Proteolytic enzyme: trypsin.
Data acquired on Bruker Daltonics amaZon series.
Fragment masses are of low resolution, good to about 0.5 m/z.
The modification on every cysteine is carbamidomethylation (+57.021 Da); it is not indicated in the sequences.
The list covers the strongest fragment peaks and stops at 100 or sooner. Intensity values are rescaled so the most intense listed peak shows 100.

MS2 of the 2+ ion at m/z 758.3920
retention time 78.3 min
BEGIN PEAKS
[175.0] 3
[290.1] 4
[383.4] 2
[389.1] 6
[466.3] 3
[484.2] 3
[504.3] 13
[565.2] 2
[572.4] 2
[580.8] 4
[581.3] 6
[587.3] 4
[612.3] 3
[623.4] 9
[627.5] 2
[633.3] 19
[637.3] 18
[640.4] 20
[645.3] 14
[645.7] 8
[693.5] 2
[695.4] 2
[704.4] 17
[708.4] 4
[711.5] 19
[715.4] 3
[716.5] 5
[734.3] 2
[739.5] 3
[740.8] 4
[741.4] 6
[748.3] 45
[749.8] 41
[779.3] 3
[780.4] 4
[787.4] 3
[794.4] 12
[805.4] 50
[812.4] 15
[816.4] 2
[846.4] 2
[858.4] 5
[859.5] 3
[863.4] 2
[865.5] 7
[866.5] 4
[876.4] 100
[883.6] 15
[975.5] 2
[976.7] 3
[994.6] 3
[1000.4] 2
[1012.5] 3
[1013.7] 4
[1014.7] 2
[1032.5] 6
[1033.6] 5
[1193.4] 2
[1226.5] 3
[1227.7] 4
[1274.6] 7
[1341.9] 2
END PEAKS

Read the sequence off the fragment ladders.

The precursor, m/z 758.3920 with charge state 2+, has neutral mass 1514.769 Da.

y series (read from the C-terminus; start 19.018, water plus a proton):
y1 175.0: +156.0 = R
y2 290.1: +115.1 = D
y3 389.1: +99.0 = V
y4 504.3: +115.2 = D
y5 633.3: +129.0 = E
y6 704.4: +71.1 = A
y7 805.4: +101.0 = T
y8 876.4: +71.0 = A
y9 975.5: +99.1 = V
y10 1032.5: +57.0 = G
Last y -> MH+ (whole peptide): 483.3 = residues left unassigned

b ladder as read from the N-terminus, with a proton (1.007) as the base:
b? 484.2: +483.2 = residues left unassigned
b? 640.4: +156.2 = possibly R, or G + V (order not shown)
b? 711.5: +71.1 = A
b? 812.4: +100.9 = T
b? 883.6: +71.2 = A
b? 1012.5: +128.9 = E
b? 1226.5: +214.0 = possibly D + V, or L/I + T (order not shown)
Mass difference, last b ion to MH+ minus H2O: 271.3 = possibly D + R (order not shown)

So far the sequence reads {483.2}GVATAEDVDR, with masses in place of the unread parts.

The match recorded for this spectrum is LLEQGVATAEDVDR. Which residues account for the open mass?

- LLEQ: calculated 483.269, observed 483.2
Its calculated mass is 1514.758 Da, and the precursor gives 1514.769.

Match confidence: 0.99
Fragment ions: y1 +R 175.0, y2 +D 290.1, y3 +V 389.1, y4 +D 504.3, y5 +E 633.3, y6 +A 704.4, y7 +T 805.4, y8 +A 876.4, y9 +V 975.5, y10 +G 1032.5, y11++ +Q 580.8, y12++ +E 645.3, b4 484.2, b6 +GV 640.4, b7 +A 711.5, b8 +T 812.4, b9 +A 883.6, b10 +E 1012.5, b12 +DV 1226.5, y7-H2O 787.4, y8-H2O 858.4, b4-H2O 466.3, b6-NH3 623.4, b7-H2O 693.5, b8-H2O 794.4, b9-H2O 865.5, b10-H2O 994.6, a6 612.3, precursor-H2O++ 749.8